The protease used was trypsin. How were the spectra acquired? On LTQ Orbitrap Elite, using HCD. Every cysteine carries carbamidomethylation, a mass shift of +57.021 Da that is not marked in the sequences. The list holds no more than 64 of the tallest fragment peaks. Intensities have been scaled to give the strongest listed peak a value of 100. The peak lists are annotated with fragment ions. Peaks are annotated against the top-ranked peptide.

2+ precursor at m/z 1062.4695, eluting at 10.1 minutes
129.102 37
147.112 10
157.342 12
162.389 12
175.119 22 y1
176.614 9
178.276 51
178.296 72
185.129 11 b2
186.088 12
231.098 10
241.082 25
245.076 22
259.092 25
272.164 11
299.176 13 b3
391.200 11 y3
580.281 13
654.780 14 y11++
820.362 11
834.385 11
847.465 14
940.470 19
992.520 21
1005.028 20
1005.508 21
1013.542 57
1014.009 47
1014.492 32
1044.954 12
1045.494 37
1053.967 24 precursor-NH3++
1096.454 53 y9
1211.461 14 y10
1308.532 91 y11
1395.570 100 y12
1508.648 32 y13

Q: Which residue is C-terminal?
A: Arginine, symbol R.

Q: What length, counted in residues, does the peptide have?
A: 19 residues.

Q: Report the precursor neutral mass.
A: Using (m/z − 1.00728) × 2, the mass is 2122.924 Da.

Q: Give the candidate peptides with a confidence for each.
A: LANSTEISPDGCACKEESR
Match probability: 99%

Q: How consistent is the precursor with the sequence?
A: That is an error of -0.7 ppm, since the calculated m/z is 1062.4702.